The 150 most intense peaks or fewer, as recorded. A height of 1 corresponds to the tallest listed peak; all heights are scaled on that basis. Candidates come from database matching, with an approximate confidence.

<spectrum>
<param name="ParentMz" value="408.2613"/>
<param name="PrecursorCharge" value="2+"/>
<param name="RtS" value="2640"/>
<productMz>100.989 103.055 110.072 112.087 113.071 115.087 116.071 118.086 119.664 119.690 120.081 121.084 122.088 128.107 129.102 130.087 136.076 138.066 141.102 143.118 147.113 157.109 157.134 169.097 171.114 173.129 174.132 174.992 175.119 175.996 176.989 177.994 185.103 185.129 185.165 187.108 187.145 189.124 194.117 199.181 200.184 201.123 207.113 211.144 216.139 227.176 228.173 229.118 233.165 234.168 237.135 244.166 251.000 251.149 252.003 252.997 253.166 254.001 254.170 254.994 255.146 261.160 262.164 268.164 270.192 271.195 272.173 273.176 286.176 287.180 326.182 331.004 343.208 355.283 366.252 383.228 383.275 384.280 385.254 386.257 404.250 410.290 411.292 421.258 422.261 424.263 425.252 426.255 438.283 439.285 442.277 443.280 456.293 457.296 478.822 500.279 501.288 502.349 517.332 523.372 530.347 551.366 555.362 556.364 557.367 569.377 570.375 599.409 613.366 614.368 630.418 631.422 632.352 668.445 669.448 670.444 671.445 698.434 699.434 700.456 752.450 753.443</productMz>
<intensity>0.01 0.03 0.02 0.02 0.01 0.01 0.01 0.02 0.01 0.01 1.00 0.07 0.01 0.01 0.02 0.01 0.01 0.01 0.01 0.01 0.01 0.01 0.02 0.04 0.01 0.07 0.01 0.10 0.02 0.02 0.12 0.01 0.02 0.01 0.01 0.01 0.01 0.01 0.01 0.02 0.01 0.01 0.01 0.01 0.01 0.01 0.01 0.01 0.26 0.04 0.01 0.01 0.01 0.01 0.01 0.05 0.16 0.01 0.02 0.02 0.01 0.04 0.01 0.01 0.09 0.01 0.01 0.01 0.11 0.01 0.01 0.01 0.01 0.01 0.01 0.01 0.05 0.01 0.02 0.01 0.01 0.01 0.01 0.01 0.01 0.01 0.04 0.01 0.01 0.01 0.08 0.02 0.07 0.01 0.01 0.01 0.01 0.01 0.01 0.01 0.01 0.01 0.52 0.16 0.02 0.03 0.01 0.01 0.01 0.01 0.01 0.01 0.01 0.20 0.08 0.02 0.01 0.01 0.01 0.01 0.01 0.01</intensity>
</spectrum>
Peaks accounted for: 120.08 [imm. F]; 555.36 [y5]; 233.17 [a2]; 668.45 [y6]; 556.36 [y5 13C]; 286.18 [y3]; 270.19 [internal IR]; 442.28 [y4]; 669.45 [y6 13C]; 121.08 [imm. F 13C]; 383.28 [internal LIR]; 261.16 [b2]; 169.10 [internal PA]; 234.17 [a2 13C]; 425.25 [y4-NH3]; 199.18 [internal LI-CO]; 670.44 [a6]; 443.28 [y4 13C]; 112.09 [imm. R-NH3]; 118.09 [y1]; 557.37 [y5 13C2]; 141.10 [internal PA-CO]; 438.28 [internal IRPA]; 271.20 [internal IR 13C]; 227.18 [internal LI]; 530.35 [b4]; 189.12 [y2]; 384.28 [internal LIR 13C]; 698.43 [b6]; 287.18 [y3 13C]; 262.16 [b2 13C]; 200.18 [internal LI-CO 13C]; 671.45 [a6 13C]; 426.26 [y4-NH3 13C]; 439.29 [internal IRPA 13C]; 699.43 [b6 13C]; 502.35 [a4]; 122.09 [imm. F 13C2]; 171.11 [y2-H2O]; 268.16 [y3-H2O]
Peptide candidates:
1) FLIRPAV [0.98]
Modified residues: none
Elemental formula: C40H66N10O8
Monoisotopic mass: 814.5065 Da
Share of listed intensity explained: 73%
Cleavages seen: 6 of 6
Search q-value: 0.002
From protein: Seipin (Seipin, Q9V3X4)
Protein's organism: Drosophila melanogaster
Neutral mass: 814.508 Da
Termini: one end was not made by the enzyme
Stretches of unproven order: none

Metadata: Origin (species): Drosophila melanogaster. Sample details: strain: w1118; material: ovary; genotype: wild type (control); time: 3-5 days old; treatment: Nxf3 immunoprecipitation; extract: anti-Nxf3 immunoprecipitate, on-bead trypsin digest. Proteins were cut into peptides with trypsin. MS/MS on Q Exactive HF, fragmentation by HCD.